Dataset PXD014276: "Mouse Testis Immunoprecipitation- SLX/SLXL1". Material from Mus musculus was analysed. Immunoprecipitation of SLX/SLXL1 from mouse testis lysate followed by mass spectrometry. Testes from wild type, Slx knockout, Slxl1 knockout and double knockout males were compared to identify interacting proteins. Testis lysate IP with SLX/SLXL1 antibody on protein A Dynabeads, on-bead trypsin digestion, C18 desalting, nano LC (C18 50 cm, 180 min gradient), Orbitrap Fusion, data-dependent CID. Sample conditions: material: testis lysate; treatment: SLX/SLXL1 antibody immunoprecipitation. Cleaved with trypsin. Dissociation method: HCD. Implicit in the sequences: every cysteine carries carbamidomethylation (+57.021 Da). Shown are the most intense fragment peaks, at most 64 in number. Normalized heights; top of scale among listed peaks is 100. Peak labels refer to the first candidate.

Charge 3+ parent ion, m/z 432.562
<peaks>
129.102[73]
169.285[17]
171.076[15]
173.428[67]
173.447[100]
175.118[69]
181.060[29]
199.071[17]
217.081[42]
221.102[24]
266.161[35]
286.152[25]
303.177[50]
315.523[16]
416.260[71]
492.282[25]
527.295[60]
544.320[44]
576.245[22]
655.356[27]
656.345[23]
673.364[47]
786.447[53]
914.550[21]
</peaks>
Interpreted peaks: y1 (175.118), a2 (217.081), HK internal (266.161), y2-NH3 (286.152), y2 (303.177), y3 (416.260), y4-NH3 (527.295), y4 (544.320), y5-H2O (655.356), y5-NH3 (656.345), y5 (673.364), y6 (786.447), y7 (914.550)
Interpretation: DEHKIEQLQR, probability 99%
Elemental formula: C54H90N18O19 | Matched intensity: 58% | Bond coverage: 7 of 9 | Organism: Mus musculus | Precursor neutral mass: 1294.664 Da | Residues the ladder does not order: D1-H3